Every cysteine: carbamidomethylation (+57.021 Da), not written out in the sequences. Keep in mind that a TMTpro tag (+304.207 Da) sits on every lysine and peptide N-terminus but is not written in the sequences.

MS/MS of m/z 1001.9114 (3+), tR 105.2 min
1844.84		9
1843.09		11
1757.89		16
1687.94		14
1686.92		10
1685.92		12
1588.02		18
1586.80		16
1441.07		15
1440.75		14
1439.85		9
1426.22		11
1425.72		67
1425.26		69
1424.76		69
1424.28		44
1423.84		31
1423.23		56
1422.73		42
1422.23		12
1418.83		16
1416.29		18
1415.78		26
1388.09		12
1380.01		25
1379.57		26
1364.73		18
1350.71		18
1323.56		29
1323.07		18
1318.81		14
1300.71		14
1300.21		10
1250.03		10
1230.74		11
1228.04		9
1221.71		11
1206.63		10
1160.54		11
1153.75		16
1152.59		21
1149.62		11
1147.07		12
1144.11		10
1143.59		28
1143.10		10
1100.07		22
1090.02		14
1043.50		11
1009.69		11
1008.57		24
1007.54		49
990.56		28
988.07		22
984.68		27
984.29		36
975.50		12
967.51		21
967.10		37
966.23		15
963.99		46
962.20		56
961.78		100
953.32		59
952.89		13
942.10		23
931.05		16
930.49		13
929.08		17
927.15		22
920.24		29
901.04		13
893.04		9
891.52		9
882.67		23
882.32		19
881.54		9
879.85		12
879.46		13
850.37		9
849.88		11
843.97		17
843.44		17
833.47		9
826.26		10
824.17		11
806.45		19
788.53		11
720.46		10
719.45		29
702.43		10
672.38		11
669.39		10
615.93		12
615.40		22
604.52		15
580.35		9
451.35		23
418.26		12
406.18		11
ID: TVVDSLAGTVAVFKPQIAFFER, probability 99%
Mods: only the fixed ones; Monoisotopic mass: 3002.7090 Da; Bonds covered: 13 of 21; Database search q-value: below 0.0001; From protein: Orotidine 5'-phosphate decarboxylase (pyrF, A0A291Q3V2); Position in protein: 50-71; Species: Streptomyces formicae; Order not shown by the fragments: A7-A11, P15-I17, A18-F19
Peak labels: [(1007.54, "y8"), (719.45, "b4"), (1415.78, "b21^2+"), (1008.57, "y8 13C"), (451.35, "y3"), (806.45, "b5"), (1350.71, "b20^2+"), (843.44, "y11^2+"), (1586.80, "y10"), (604.52, "b3"), (1318.81, "b11"), (1685.92, "y11"), (406.18, "b1"), (788.53, "b5-18"), (1043.50, "y16^2+"), (669.39, "y5"), (1143.10, "y18^2+"), (720.46, "b4 13C"), (1686.92, "y11 13C"), (1300.21, "y21^2+"), (1439.85, "y9")]

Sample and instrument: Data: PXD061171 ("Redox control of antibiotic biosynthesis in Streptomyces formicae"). The sample originates from Streptomyces formicae. Recorded for this sample: material: whole-cell biomass; medium: SFM agar; time: 5 days growth. Protease used: trypsin. The mass spectrometer used was Orbitrap Eclipse, with CID as the fragmentation method. Expect fragment mass errors of up to 0.5 m/z.